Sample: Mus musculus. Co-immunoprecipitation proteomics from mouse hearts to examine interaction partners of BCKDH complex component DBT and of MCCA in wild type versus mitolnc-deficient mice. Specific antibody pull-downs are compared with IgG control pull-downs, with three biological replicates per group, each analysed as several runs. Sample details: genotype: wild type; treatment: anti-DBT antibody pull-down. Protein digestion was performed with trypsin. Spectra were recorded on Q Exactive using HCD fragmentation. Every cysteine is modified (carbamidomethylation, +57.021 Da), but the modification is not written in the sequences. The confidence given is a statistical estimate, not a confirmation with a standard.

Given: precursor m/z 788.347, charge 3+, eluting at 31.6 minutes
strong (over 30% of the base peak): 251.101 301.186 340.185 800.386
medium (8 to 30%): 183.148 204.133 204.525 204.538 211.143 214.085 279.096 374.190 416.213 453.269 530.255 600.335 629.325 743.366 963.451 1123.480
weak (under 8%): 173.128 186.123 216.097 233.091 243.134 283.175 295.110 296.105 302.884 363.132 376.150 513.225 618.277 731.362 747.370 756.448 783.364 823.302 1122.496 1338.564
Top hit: DYPLELFM[+15.9949]SQCYGNVNDPGK
Est. probability: 0.99
Modified residues: oxidation on M8
Elemental formula: C103H151N25O35S2
Monoisotopic mass: 2362.0246 Da
Matched intensity: 81%
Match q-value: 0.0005
Source protein: 2-oxoisovalerate dehydrogenase subunit alpha, mitochondrial (Bckdha, P50136)
Protein's organism: Mus musculus
Fragment matches:
- 183.148: int PL-28
- 186.123: y2-18
- 204.133: y2
- 211.143: int PL
- 216.097: int SQ
- 243.134: int LE
- 251.101: a2
- 279.096: b2
- 283.175: y3-18
- 295.110: int FM[+15.9949]
- 301.186: y3
- 340.185: int PLE
- 363.132: int M[+15.9949]SQ
- 376.150: b3
- 416.213: y4
- 453.269: int PLEL
- 513.225: y5-17
- 530.255: y5
- 600.335: int PLELF
- 618.277: b5
- 629.325: y6
- 731.362: b6
- 743.366: y7
- 747.370: int PLELFM[+15.9949]
- 783.364: y8-17
- 800.386: y8
- 963.451: y9
- 1123.480: y10
- 1338.564: y12